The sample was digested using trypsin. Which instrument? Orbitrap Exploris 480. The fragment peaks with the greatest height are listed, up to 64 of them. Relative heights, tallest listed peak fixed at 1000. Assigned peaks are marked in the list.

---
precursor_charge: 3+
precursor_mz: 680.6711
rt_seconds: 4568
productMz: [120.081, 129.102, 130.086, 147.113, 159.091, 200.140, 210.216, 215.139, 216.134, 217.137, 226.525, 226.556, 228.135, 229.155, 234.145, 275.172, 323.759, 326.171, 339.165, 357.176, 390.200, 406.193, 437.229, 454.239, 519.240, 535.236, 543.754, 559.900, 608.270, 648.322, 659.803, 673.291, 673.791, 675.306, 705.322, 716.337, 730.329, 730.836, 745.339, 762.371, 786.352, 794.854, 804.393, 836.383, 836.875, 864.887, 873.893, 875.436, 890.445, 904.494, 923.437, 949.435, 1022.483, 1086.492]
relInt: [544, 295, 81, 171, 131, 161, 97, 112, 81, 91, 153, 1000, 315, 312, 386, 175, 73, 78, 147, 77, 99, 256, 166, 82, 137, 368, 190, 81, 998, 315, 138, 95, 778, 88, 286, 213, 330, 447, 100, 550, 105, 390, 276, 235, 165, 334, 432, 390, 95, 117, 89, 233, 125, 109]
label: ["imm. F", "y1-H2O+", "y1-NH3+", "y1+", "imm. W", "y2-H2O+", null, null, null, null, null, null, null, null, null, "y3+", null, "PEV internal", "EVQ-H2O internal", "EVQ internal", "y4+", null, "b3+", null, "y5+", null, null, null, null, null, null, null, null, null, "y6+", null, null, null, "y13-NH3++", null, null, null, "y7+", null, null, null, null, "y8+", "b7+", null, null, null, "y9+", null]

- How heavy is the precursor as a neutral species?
  Multiplying (m/z − 1.00728) by 3 gives a neutral mass of 2038.991 Da.

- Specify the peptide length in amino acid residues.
  17 residues.

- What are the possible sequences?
  LWHPEVQQFAVWEDGAK
P(correct): 0.99

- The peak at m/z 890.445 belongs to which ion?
  m/z 890.445 represents b7+, namely the first 7 residues (LWHPEVQ), charge 1+.

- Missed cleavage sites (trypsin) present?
  Count: 0.

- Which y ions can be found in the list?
  y1, y3, y4, y5, y6, y7, y8 and y9.